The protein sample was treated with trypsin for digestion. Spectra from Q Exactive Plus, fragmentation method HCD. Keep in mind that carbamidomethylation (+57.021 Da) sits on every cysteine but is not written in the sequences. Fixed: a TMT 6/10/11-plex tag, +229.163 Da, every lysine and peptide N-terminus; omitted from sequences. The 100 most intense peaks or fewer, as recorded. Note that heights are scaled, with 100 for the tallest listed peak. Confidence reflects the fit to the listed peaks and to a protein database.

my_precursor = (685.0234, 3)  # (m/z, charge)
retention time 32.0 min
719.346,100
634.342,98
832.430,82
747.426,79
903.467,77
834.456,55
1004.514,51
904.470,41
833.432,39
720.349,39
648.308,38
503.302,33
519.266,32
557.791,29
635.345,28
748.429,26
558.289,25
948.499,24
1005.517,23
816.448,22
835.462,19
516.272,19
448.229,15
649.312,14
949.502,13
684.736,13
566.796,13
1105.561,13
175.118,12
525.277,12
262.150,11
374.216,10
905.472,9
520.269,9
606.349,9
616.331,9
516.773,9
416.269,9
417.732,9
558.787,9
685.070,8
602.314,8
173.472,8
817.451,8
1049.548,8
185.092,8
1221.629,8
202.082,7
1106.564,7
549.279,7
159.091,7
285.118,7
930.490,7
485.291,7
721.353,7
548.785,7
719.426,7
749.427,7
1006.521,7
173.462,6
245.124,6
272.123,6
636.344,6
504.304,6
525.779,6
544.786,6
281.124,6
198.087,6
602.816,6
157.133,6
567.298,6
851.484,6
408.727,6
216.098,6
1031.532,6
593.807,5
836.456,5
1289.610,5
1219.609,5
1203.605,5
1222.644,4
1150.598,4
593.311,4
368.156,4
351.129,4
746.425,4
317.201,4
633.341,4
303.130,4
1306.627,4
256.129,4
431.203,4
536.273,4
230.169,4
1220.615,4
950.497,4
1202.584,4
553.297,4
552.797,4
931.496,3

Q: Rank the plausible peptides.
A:
* SVSMLSNTTAIAEAWSR - 99%

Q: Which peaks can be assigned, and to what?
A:
159.091: immonium W
175.118: y(1)
198.087: int(NT-18)
202.082: int(SN)
216.098: int(NT)
230.169: whole tag
245.124: y(2)-17
262.150: y(2)
272.123: int(AEA)
285.118: int(SNT-18)
303.130: int(SNT)
317.201: b(1)
416.269: b(2)
431.203: y(3)-17
448.229: y(3)
485.291: b(3)-18
503.302: b(3)
504.304: b(3) M+1
519.266: y(4)
520.269: y(4) M+1
606.349: a(4)
616.331: b(4)-18
634.342: b(4)
635.345: b(4) M+1
636.344: b(4) M+2
648.308: y(5)
649.312: y(5) M+1
719.346: y(6)
719.426: a(5)
720.349: y(6) M+1
721.353: y(6) M+2
747.426: b(5)
748.429: b(5) M+1
749.427: b(5) M+2
816.448: b(6)-18
817.451: b(6)-18 M+1
832.430: y(7)
833.432: y(7) M+1
834.456: b(6)
835.462: b(6) M+1
903.467: y(8)
904.470: y(8) M+1
905.472: y(8) M+2
930.490: b(7)-18
931.496: b(7)-18 M+1
948.499: b(7)
949.502: b(7) M+1
1004.514: y(9)
1005.517: y(9) M+1
1006.521: y(9) M+2
1031.532: b(8)-18
1049.548: b(8)
1105.561: y(10)
1106.564: y(10) M+1
1150.598: b(9)
1202.584: y(11)-17
1219.609: y(11)
1220.615: y(11) M+1
1221.629: b(10)
1289.610: y(12)-17
1306.627: y(12)

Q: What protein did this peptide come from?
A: Tubulin alpha chain (CTHT_0073290, G0SHT4, Chaetomium thermophilum), residues 380 to 396.

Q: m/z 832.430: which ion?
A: m/z 832.430 is identified as y(7), representing the last 7 residues (IAEAWSR), charge 1+.

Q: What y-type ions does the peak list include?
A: y1, y2, y3, y4, y5, y6, y7, y8, y9, y10, y11 and y12.

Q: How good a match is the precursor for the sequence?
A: The expected m/z is 685.0244, making the error -1.4 ppm.